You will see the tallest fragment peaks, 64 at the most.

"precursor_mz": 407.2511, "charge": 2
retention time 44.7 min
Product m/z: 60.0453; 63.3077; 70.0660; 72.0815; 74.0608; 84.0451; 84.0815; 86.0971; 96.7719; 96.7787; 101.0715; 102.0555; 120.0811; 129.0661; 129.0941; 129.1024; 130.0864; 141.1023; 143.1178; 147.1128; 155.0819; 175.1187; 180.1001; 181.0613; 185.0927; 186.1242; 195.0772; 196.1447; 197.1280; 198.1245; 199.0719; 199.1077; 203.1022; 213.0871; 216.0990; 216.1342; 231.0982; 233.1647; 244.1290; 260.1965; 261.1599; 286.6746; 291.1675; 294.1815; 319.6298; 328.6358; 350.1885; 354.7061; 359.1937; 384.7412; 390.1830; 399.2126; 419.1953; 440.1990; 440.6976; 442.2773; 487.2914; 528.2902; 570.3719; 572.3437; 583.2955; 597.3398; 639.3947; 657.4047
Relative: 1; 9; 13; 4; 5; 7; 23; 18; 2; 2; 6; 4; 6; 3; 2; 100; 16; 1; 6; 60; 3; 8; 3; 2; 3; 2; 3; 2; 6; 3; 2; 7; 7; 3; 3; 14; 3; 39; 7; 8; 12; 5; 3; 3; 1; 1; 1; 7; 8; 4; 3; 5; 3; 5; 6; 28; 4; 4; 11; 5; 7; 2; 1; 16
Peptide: [+57.0215]-VSKPGLR, probability 0.70; or anything else, probability 0.30
Assigned peaks: 60.0453 [immonium S], 70.0660 [immonium P], 72.0815 [immonium V], 84.0815 [immonium K-17], 86.0971 [immonium L/I], 129.1024 [a1], 175.1187 [y1], 216.1342 [a2], 244.1290 [b2], 442.2773 [y4], 570.3719 [y5], 657.4047 [y6]

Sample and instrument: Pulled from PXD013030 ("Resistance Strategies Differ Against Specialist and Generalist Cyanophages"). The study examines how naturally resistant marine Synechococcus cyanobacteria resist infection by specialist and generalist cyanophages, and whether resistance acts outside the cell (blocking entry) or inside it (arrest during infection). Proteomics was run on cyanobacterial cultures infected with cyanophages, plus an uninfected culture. Recorded for this sample: organism: Synechococcus; treatment: cyanophage infection. Cleaved with trypsin. Which instrument and fragmentation? Q Exactive and HCD.